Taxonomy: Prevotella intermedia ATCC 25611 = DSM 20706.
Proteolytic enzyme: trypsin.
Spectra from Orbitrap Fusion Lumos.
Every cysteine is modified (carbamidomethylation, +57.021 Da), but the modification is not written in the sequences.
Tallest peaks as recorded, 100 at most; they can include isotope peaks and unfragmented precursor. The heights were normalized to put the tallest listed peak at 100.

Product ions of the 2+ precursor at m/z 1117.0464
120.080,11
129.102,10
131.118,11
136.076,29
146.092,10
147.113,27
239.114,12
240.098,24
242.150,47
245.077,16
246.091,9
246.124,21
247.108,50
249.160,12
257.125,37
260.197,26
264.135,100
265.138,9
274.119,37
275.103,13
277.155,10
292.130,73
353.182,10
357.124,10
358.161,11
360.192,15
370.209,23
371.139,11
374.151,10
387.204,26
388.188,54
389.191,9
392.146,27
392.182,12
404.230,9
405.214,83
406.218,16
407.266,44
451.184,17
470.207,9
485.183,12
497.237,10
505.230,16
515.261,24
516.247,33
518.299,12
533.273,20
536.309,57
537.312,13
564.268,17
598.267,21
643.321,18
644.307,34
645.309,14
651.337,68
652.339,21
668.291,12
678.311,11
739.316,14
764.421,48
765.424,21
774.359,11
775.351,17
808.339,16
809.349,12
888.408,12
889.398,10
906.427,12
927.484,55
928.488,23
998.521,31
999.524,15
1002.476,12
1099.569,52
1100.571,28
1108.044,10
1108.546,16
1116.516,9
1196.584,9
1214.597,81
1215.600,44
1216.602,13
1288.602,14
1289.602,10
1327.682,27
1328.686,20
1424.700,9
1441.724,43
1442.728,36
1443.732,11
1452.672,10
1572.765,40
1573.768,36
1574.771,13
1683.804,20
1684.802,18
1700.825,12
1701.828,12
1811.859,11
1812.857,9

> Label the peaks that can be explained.
147.113 -> y1 +K; 260.197 -> y2 +I; 407.266 -> y3 +F; 536.309 -> y4 +E; 651.337 -> y5 +D; 764.421 -> y6 +I; 927.484 -> y7 +Y; 998.521 -> y8 +A; 1099.569 -> y9 +T; 1214.597 -> y10 +D; 1327.682 -> y11 +I; 1441.724 -> y12 +N; 1572.765 -> y13 +M; 1700.825 -> y14 +Q; 292.130 -> b2 +QY; 405.214 -> b3 +L; 533.273 -> b4 +Q; 129.102 -> y1-H2O; 518.299 -> y4-H2O; 1196.584 -> y10-H2O; 1424.700 -> y12-NH3; 1683.804 -> y14-NH3; 1811.859 -> y15-NH3; 274.119 -> b2-H2O; 275.103 -> b2-NH3; 387.204 -> b3-H2O; 388.188 -> b3-NH3; 515.261 -> b4-H2O; 516.247 -> b4-NH3; 643.321 -> b5-H2O; 644.307 -> b5-NH3; 774.359 -> b6-H2O; 775.351 -> b6-NH3; 888.408 -> b7-H2O; 889.398 -> b7-NH3; 1002.476 -> b8-NH3; 1288.602 -> b11-H2O; 264.135 -> a2; 1108.044 -> parent-H2O++; 242.150 -> int LQ; 245.077 -> int DE; 246.091 -> int MN; 249.160 -> int YL-CO; 257.125 -> int QQ; 277.155 -> int YL; 358.161 -> int IDE; 370.209 -> int LQQ; 374.151 -> int QMN; 392.146 -> int DEF; 392.182 -> int YID; 451.184 -> int DTAY; 505.230 -> int IDEF; 120.080 -> imm F; 136.076 -> imm Y; 265.138 -> a2 13C; 389.191 -> b3-NH3 13C; 406.218 -> b3 13C; 537.312 -> y4 13C; 645.309 -> b5-NH3 13C; 652.339 -> y5 13C; 765.424 -> y6 13C; 928.488 -> y7 13C; 999.524 -> y8 13C; 1100.571 -> y9 13C; 1108.546 -> parent-H2O++ 13C; 1215.600 -> y10 13C; 1216.602 -> y10 13C2; 1289.602 -> b11-H2O 13C; 1328.686 -> y11 13C; 1442.728 -> y12 13C; 1443.732 -> y12 13C2; 1573.768 -> y13 13C; 1574.771 -> y13 13C2; 1684.802 -> y14-NH3 13C; 1701.828 -> y14 13C; 1812.857 -> y15-NH3 13C

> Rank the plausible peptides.
1) QYLQQMNIDTAYIDEFIK (prob. 99%)

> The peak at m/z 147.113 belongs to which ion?
The signal at m/z 147.113 corresponds to y1, namely the last residue (K), charge 1+.

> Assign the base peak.
You are looking at a2 at m/z 264.135, which corresponds to the first 2 residues (QY), charge 1+, minus CO.